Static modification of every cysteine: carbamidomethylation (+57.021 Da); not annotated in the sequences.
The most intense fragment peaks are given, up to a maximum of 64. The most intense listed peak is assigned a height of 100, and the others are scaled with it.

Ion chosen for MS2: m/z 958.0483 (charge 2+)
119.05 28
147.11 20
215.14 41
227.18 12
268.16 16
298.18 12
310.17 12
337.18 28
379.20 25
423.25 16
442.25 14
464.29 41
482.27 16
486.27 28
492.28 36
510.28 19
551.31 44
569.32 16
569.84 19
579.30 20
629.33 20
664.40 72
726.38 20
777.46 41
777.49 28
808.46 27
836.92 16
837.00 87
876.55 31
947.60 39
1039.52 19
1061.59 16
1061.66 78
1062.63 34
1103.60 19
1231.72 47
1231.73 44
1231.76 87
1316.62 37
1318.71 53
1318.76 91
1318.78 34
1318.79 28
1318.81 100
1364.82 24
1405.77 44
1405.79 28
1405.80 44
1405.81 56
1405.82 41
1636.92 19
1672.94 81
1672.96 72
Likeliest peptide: EIGPLSSGLNAVLLQLYK (0.99)
Calculated monoisotopic mass: 1914.0826 Da
Matched intensity: 34%
Backbone bonds with an ion: 12 of 17
Order not shown by the fragments: E1-I2, P4-L5, G8-L9, Q15-Y17
Identified fragments: y(1) = 147.11; a(2) = 215.14; b(4)-H2O = 379.20; b(5)-H2O = 492.28; y(4) = 551.31; b(6)-H2O = 579.30; y(5) = 664.40; y(6) = 777.49; y(15)++ = 808.46; y(7) = 876.55; y(8) = 947.60; y(9) = 1061.66; y(11) = 1231.73; y(12) = 1318.78; y(13) = 1405.80; y(16) = 1672.96

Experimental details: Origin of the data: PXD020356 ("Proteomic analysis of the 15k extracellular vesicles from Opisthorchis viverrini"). The sample was sourced from Opisthorchis viverrini. Digestion enzyme: trypsin. MS instrument: TripleTOF 6600.